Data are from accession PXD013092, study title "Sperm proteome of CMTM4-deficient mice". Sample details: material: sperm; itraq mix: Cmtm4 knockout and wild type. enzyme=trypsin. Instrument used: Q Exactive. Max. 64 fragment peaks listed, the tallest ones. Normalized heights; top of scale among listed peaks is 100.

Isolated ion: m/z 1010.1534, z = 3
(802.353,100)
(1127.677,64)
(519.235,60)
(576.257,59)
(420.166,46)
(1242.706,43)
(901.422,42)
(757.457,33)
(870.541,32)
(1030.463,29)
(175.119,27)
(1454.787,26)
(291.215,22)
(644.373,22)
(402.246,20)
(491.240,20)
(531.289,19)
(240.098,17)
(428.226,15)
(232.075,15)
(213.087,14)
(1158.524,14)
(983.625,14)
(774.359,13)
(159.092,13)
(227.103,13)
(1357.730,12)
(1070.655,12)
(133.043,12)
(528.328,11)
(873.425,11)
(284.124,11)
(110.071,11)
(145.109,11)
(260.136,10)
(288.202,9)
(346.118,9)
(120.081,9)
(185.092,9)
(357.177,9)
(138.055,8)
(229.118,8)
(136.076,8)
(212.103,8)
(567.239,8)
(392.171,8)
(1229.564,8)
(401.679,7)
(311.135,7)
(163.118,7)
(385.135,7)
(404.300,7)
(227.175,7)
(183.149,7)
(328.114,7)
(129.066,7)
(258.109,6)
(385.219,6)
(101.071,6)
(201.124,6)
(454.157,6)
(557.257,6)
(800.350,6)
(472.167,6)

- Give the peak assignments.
  101.07,imm. Q
133.04,imm. C(cam)
145.11,cleaved tag
175.12,y1
185.09,PD-CO internal
201.12,SI internal
212.10,NP internal
213.09,PD internal
227.10,PE internal
227.18,II internal
229.12,EV internal
232.08,AC[Carbamidomethyl] internal
240.10,EQ-H2O internal
258.11,EQ internal
260.14,b1
284.12,GPE internal
288.20,y2
328.11,PDN[Deamidated] internal
346.12,C[Carbamidomethyl]AN internal
357.18,VEQ internal
385.14,PDN[Deamidated]G internal
385.22,y3-NH3
392.17,a2
402.25,y3
420.17,b2
472.17,PDN[Deamidated]GS internal
491.24,a3
519.24,b3
531.29,y4
576.26,b4
644.37,y5
757.46,y6
774.36,a6
802.35,b6
870.54,y7
873.43,a7
901.42,b7
983.63,y8
1030.46,b8
1070.66,y9
1127.68,y10
1158.52,b9
1229.56,b10
1242.71,y11
1357.73,y12
1454.79,y13

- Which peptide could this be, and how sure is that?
  [iTRAQ4plex]-DC[Carbamidomethyl]VGPEVEQAC[Carbamidomethyl]ANPDN[Deamidated]GSIILLENLR (99%)

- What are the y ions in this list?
  y1, y2, y3, y4, y5, y6, y7, y8, y9, y10, y11, y12 and y13.

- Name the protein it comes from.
  Phosphoglycerate kinase 2 (Pgk2, P09041), residues 98 to 123.

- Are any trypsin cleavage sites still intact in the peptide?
  None were missed.